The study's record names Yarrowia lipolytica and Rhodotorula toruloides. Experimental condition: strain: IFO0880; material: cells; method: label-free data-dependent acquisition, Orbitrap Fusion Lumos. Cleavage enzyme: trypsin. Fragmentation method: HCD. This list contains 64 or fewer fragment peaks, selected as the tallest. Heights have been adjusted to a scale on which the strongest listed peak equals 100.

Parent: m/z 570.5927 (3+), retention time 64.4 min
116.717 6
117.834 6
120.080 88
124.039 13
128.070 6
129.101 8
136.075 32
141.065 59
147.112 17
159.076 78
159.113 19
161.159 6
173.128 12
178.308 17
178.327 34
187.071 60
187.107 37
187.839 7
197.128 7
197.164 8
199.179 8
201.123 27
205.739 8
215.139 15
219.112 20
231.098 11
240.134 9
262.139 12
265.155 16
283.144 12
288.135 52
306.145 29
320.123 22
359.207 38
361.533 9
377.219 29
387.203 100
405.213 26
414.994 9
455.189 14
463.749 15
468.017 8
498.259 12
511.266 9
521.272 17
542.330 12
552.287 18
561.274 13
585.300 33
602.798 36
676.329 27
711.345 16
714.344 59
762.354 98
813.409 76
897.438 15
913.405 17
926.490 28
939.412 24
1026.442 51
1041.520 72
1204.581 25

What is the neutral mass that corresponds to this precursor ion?
Applying (m/z − 1.00728) × 3 yields 1708.756 Da.

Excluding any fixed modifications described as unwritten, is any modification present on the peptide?
Modifications to report: none.

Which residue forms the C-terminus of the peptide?
That is lysine (K).

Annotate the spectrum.
147.112 (y1 +K), 262.139 (y2 +D), 498.259 (y4 +HV), 585.300 (y5 +S), 714.344 (y6 +E), 813.409 (y7 +V), 926.490 (y8 +I), 463.749 (y8^2), 1041.520 (y9 +D), 521.272 (y9^2), 1204.581 (y10 +Y), 602.798 (y10^2), 676.329 (y11^2 +F), 762.354 (y13^2 +GD), 187.071 (b2 +GE), 129.101 (y1-18), 159.076 (a2), 320.123 (GDF internal), 120.080 (imm(F)), 136.075 (imm(Y))

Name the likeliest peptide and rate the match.
GEGDFYDIVESHVDK
Match confidence: 0.99

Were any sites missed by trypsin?
None present.

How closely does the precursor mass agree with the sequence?
From the calculated m/z, 570.5933, an error of -1.0 ppm follows.

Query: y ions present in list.
y1, y2, y4, y5, y6, y7, y8, y9, y10, y11 and y13.

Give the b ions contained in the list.
b2.